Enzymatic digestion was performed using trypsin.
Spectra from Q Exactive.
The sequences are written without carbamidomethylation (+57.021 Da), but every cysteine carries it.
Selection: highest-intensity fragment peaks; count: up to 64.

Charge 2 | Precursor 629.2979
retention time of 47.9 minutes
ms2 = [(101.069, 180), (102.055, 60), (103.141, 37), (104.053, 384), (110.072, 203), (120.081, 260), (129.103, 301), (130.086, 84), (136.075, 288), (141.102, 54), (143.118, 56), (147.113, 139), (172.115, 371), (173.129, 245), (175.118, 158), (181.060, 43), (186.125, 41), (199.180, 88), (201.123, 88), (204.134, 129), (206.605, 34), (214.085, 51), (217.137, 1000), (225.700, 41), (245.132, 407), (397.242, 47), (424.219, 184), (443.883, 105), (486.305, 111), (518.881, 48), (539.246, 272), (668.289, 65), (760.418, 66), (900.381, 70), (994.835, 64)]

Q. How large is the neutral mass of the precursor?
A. 1256.581 Da [(m/z − 1.00728) × 2].

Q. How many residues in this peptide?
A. The peptide is 11 residues long.

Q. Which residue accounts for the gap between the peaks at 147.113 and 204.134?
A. Gap 57.021: glycine (G), residue mass 57.021.

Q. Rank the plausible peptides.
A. MLIMTEN[Deamidated]GYGK (99%)

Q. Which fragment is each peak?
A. a2 (217.137), b2 (245.132), M immonium (104.053), y1-H2O (129.103), Y immonium (136.075), y5 (539.246), y4 (424.219), y1 (147.113), y2 (204.134), y1-NH3 (130.086), y8 (900.381), y6 (668.289), E immonium (102.055), y2-H2O (186.125)

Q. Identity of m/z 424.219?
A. m/z 424.219: y4, the last 4 residues (GYGK), charge 1+.

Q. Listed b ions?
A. b2.

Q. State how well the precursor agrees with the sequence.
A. The calculated m/z comes out at 629.2963, for an error of +2.5 ppm.